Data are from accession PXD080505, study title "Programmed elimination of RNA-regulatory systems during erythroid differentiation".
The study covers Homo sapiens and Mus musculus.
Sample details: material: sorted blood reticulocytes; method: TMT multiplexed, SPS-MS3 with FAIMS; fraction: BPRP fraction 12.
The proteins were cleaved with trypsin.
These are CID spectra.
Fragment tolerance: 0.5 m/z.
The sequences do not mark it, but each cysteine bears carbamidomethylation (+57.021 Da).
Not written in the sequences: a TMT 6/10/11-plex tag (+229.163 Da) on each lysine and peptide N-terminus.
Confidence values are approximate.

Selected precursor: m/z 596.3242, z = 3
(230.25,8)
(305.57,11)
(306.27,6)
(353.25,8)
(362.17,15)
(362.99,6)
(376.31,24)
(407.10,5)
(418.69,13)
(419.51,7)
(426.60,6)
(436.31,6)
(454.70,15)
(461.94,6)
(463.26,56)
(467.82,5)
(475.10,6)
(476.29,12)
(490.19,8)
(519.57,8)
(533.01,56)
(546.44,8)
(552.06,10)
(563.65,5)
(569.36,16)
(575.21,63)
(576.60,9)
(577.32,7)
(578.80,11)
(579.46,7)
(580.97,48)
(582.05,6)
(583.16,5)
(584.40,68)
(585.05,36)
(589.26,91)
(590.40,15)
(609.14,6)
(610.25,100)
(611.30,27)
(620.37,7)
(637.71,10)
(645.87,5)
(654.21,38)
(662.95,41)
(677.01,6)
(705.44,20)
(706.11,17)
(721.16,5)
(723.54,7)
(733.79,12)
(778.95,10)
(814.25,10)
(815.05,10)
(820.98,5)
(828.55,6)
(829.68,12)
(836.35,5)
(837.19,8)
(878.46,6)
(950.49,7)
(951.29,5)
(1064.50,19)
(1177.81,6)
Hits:
1. IFSQMNNIM[Oxidation]SK (99%)
Modifications: oxidation on M9; Molecular formula: C72[13C]8H133N17[15N]2O22S2; Calculated monoisotopic mass: 1785.9523 Da; Error: -0.9 ppm; Intensity explained: 48%; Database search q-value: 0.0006; Residues whose order the peaks leave open: I1-F2
What each peak is:
mz,ion
305.57,y3(2+)
353.25,b4(2+) or y4-18(2+)
362.17,y4(2+)
376.31,y1
418.69,b5(2+)
463.26,y2
490.19,b2
533.01,b7(2+)
577.32,b3
589.26,b8(2+)
610.25,y3
611.30,y3 M+1
662.95,b9(2+)
705.44,b4
723.54,y4
836.35,b5
837.19,y5
950.49,b6
951.29,b6 M+1
1064.50,b7